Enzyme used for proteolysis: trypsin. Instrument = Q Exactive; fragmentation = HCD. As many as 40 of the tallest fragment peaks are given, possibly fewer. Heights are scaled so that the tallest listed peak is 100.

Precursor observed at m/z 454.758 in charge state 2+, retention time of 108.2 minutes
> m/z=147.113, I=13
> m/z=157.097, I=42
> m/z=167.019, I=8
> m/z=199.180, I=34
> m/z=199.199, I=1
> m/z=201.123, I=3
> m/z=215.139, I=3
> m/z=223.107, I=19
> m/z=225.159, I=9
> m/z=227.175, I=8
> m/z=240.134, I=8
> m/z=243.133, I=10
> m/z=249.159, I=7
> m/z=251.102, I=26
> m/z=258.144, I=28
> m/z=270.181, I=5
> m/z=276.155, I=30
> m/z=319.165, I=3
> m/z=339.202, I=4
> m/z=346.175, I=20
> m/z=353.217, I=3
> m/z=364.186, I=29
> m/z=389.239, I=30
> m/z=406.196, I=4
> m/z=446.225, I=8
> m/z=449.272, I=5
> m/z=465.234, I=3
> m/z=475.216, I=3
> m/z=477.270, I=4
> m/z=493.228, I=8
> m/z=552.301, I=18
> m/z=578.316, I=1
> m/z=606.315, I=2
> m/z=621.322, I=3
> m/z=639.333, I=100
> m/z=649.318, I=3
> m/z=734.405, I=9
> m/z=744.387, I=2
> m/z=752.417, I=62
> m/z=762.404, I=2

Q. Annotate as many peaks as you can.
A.
147.113,y1+ +K
276.155,y2+ +E
389.239,y3+ +L
552.301,y4+ +Y
639.333,y5+ +S
752.417,y6+ +L
157.097,b1+ +[Carbamyl]-L
270.181,b2+ +L
762.404,b6+
258.144,y2-H2O+
621.322,y5-H2O+
734.405,y6-H2O+
339.202,b3-H2O+
744.387,b6-H2O+
201.123,int LS
215.139,int LE-CO
223.107,int SY-CO
243.133,int LE
251.102,int SY
346.175,int LSY-H2O
364.186,int LSY
406.196,int YLE
477.270,int LSYL
493.228,int SYLE

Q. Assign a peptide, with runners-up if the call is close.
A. [Carbamyl]-LLSYLEK (0.85)